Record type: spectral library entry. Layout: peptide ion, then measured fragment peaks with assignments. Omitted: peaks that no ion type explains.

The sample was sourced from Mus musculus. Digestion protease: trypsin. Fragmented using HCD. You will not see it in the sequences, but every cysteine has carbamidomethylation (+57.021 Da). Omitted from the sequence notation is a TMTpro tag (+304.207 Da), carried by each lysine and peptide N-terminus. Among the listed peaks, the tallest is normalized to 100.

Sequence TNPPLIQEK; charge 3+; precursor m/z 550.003
{281.680, 2} = y2-H2O++
{305.214, 9} = tag ion
{308.197, 6} = internal-PPL
{345.710, 10} = y3-H2O++
{406.263, 6} = b1
{433.309, 2} = y1-H2O
{451.321, 50} = y1
{492.311, 5} = a2
{502.296, 3} = b2-H2O
{520.306, 100} = b2
{562.354, 5} = y2-H2O
{564.853, 3} = y7++
{580.363, 30} = y2
{617.360, 6} = b3
{690.411, 5} = y3-H2O
{691.395, 12} = y3-NH3
{708.423, 23} = y3
{799.502, 9} = a5
{821.506, 10} = y4
{827.496, 30} = b5
{934.589, 3} = y5
{940.582, 4} = b6
Match probability: 99%

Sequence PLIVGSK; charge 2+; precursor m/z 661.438
{305.214, 27} = tag ion
{374.273, 5} = a1
{451.320, 29} = y1
{487.357, 16} = a2
{515.351, 61} = b2
{538.352, 15} = y2
{595.373, 96} = y3
{600.440, 16} = a3
{628.435, 94} = b3
{652.435, 9} = precursor-H2O++
{694.441, 100} = y4
{699.509, 4} = a4
{727.503, 82} = b4
{784.525, 13} = b5
{807.526, 39} = y5
{843.561, 5} = a6
{871.557, 9} = b6
{920.609, 10} = y6
Match probability: 99%

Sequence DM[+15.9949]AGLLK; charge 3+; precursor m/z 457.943
{143.118, 6} = internal-GL-CO
{171.113, 2} = internal-GL
{282.706, 4} = y2++
{305.214, 6} = tag ion
{420.242, 31} = b1
{451.320, 100} = y1
{503.280, 4} = b2-CH4SO
{564.405, 68} = y2
{567.277, 60} = b2
{574.316, 5} = b3-CH4SO
{610.320, 3} = a3
{631.338, 29} = b4-CH4SO
{638.314, 11} = b3
{667.341, 3} = a4
{677.326, 1} = b4-H2O
{677.489, 9} = y3
{695.336, 79} = b4
{734.509, 4} = y4
{744.421, 9} = b5-CH4SO
{780.425, 11} = a5
{808.420, 22} = b5
Match probability: 99%

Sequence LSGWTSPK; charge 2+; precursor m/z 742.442
{159.091, 2} = immonium W
{305.214, 20} = tag ion
{390.304, 15} = a1
{418.299, 46} = b1
{451.321, 13} = y1
{505.331, 21} = b2
{544.341, 3} = b3-H2O
{548.373, 100} = y2
{562.353, 17} = b3
{617.393, 2} = y3-H2O
{635.405, 39} = y3
{720.436, 23} = a4
{733.439, 17} = precursor-H2O++
{736.453, 34} = y4
{748.432, 33} = b4
{821.483, 3} = a5
{831.470, 5} = b5-H2O
{849.480, 37} = b5
{908.518, 8} = a6
{918.501, 18} = b6-H2O
{922.533, 10} = y5
{936.511, 47} = b6
{979.553, 22} = y6
{1033.563, 2} = b7
{1048.575, 3} = y7-H2O
{1066.585, 51} = y7
Match probability: 99%